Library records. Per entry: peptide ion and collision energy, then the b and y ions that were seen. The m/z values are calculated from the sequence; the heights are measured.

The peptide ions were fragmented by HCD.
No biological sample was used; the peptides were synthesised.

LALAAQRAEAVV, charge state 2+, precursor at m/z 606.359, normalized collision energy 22
BEGIN PEAKS
118.0863 <40> y1
185.1284 <110> b2
217.1547 <180> y2
288.1918 <60> y3
298.2125 <110> b3
369.2496 <70> b4
398.2454 <10> b8^2
417.2344 <20> y4
440.2867 <40> b5
462.7667 <170> b9^2
498.2853 <999> b10^2
514.2984 <110> y10^2
547.8195 <450> b11^2
568.3453 <20> b6
644.3726 <40> y6
724.4464 <30> b7
772.4312 <60> y7
795.4835 <40> b8
843.4683 <130> y8
914.5054 <130> y9
924.5261 <120> b9
995.5632 <450> b10
1027.5895 <60> y10
1094.6317 <60> b11
END PEAKS

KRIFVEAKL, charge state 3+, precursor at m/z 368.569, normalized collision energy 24
BEGIN PEAKS
132.1019 <476> y1
230.6419 <23> y4^2
260.1969 <221> y2
273.1815 <70> b4^2
280.1761 <151> y5^2
285.2033 <23> b2
322.7158 <151> b5^2
331.2340 <372> y3
387.2371 <81> b6^2
398.2874 <35> b3
422.7556 <151> b7^2
460.2766 <999> y4
486.8031 <232> b8^2
488.3029 <267> y8^2
545.3558 <139> b4
559.3450 <395> y5
644.4243 <70> b5
706.4134 <58> y6
773.4669 <279> b6
844.5040 <360> b7
END PEAKS

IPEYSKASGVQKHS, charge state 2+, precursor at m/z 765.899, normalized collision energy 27
BEGIN PEAKS
211.1441 <50> b2
243.1088 <370> y2
340.1867 <70> b3
371.2037 <70> y3
503.2500 <40> b4
590.2820 <50> b5
596.3094 <80> y11^2
644.8484 <60> b12^2
655.3522 <50> y6
660.8307 <100> y12^2
709.3572 <999> y13^2
713.3779 <220> b13^2
718.3770 <80> b6
742.3842 <80> y7
789.4141 <40> b7
813.4213 <110> y8
941.5163 <50> y9
1028.5483 <110> y10
1032.5360 <70> b10
1160.5946 <90> b11
1191.6117 <60> y11
1288.6896 <200> b12
1320.6543 <80> y12
END PEAKS

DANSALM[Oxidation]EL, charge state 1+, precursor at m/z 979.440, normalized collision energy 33
BEGIN PEAKS
132.1019 <20> y1
187.0713 <180> b2
301.1143 <310> b3
388.1463 <400> b4
408.1799 <999> y3
459.1834 <649> b5
521.2640 <260> y4
572.2675 <370> b6
592.3011 <30> y5
679.3331 <20> y6
719.3029 <80> b7
793.3760 <10> y7
848.3455 <20> b8
END PEAKS

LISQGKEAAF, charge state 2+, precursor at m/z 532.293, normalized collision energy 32
BEGIN PEAKS
166.0863 <689> y1
227.1754 <549> b2
237.1234 <170> y2
314.2074 <60> b3
375.6927 <20> y7^2
419.2087 <40> y8^2
437.2031 <20> y4
499.2875 <10> b5
565.2980 <100> y5
622.3195 <500> y6
750.3781 <80> y7
756.4250 <50> b7
827.4622 <100> b8
837.4101 <999> y8
898.4993 <90> b9
950.4942 <110> y9
END PEAKS

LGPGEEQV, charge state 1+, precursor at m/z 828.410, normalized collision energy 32
BEGIN PEAKS
118.0863 <10> y1
171.1128 <20> b2
246.1448 <90> y2
268.1656 <20> b3
325.1870 <30> b4
375.1874 <40> y3
454.2296 <150> b5
583.2722 <120> b6
658.3043 <999> y6
711.3308 <120> b7
715.3257 <240> y7
END PEAKS

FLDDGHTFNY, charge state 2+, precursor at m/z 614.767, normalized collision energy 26
BEGIN PEAKS
182.0812 <180> y1
261.1598 <330> b2
296.1241 <110> y2
376.1867 <60> b3
443.1925 <10> y3
467.2087 <10> b8^2
491.2137 <20> b4
524.2302 <80> b9^2
541.2329 <40> y9^2
544.2402 <20> y4
681.2991 <20> y5
685.2940 <40> b6
738.3206 <70> y6
786.3417 <70> b7
853.3475 <110> y7
933.4101 <120> b8
968.3745 <999> y8
1047.4530 <180> b9
1081.4585 <170> y9
END PEAKS

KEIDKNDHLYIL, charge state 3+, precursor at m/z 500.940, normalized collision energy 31
BEGIN PEAKS
132.1019 <639> y1
245.1860 <140> y2
258.1448 <70> b2
371.2289 <90> b3
486.2558 <130> b4
490.7434 <360> b8^2
547.2855 <989> b9^2
614.3508 <30> b5
628.8171 <999> b10^2
685.3591 <170> b11^2
843.4207 <40> b7
980.4796 <50> b8
1093.5636 <40> b9
1256.6270 <20> b10
END PEAKS

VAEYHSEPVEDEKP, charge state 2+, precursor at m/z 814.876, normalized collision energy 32
BEGIN PEAKS
116.0706 <280> y1
171.1128 <320> b2
244.1656 <360> y2
300.1554 <260> b3
373.2082 <70> y3
457.2061 <120> b8^2
583.7698 <90> y10^2
600.2776 <420> b5
617.2777 <70> y5
628.7751 <80> b11^2
665.3015 <80> y11^2
687.3097 <250> b6
813.3989 <200> y7
816.3522 <999> b7
913.4050 <120> b8
1012.4734 <370> b9
1029.4735 <190> y9
1141.5160 <220> b10
1166.5323 <140> y10
1256.5430 <420> b11
1385.5856 <669> b12
END PEAKS

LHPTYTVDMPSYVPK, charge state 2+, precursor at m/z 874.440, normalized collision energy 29
BEGIN PEAKS
147.1128 <50> y1
244.1656 <370> y2
251.1503 <999> b2
343.2340 <20> y3
578.2788 <50> b10^2
690.3821 <130> y6
749.3683 <150> y13^2
817.8978 <60> y14^2
821.4226 <100> y7
927.4570 <30> b8
936.4495 <90> y8
1035.5179 <70> y9
1058.4976 <90> b9
1136.5657 <80> y10
1299.6289 <50> y11
1400.6766 <50> y12
1405.6456 <30> b12
1497.7294 <659> y13
1504.7141 <70> b13
END PEAKS

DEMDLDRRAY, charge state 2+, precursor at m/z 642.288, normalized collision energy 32
BEGIN PEAKS
182.0812 <94> y1
245.0768 <489> b2
253.1183 <42> y2
340.6774 <31> y5^2
376.1173 <62> b3
397.2194 <895> y6^2
409.2194 <73> y3
454.7329 <62> y7^2
491.1442 <125> b4
516.2324 <177> b8^2
520.2531 <468> y8^2
551.7509 <62> b9^2
565.3205 <250> y4
584.7744 <999> y9^2
604.2283 <31> b5
719.2552 <42> b6
875.3564 <21> b7
END PEAKS

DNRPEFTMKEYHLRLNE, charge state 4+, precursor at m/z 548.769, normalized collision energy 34
BEGIN PEAKS
148.0604 <840> y1
193.5928 <49> b3^2
230.0771 <97> b2
261.1487 <85> y6^3
262.1034 <61> y2
306.6404 <134> b5^2
375.1874 <37> y3
380.1747 <73> b6^2
386.1783 <426> b3
391.2194 <231> y6^2
401.2156 <12> y9^3
430.6985 <85> b7^2
444.8958 <73> y10^3
472.7511 <244> y7^2
478.5784 <158> y11^3
483.2310 <73> b4
516.9015 <49> b12^3
527.6012 <122> y12^3
531.2885 <414> y4
537.2723 <146> y8^2
601.3198 <597> y9^2
602.9663 <49> y14^3
606.6299 <73> b14^3
612.2736 <999> b5
624.7875 <146> b10^2
644.3726 <634> y5
655.0000 <85> y15^3
666.8401 <500> y10^2
682.3389 <158> b16^3
693.0143 <73> y16^3
706.3192 <73> b11^2
717.3639 <426> y11^2
759.3420 <256> b6
774.8486 <49> b12^2
781.4315 <195> y6
790.8981 <97> y12^2
855.4194 <37> y13^2
860.3897 <97> b7
944.4948 <158> y7
991.4302 <49> b8
1073.5375 <146> y8
1201.6324 <24> y9
END PEAKS

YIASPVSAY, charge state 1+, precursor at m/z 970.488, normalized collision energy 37
BEGIN PEAKS
182.0812 <480> y1
253.1183 <170> y2
277.1547 <999> b2
340.1503 <150> y3
348.1918 <350> b3
435.2238 <120> b4
439.2187 <30> y4
532.2766 <40> b5
536.2715 <220> y5
623.3035 <20> y6
631.3450 <20> b6
END PEAKS

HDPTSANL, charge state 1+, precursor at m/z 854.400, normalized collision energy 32
BEGIN PEAKS
246.1448 <70> y2
253.0931 <999> b2
451.1936 <120> b4
538.2256 <70> b5
602.3144 <989> y6
609.2627 <160> b6
717.3414 <80> y7
723.3057 <130> b7
END PEAKS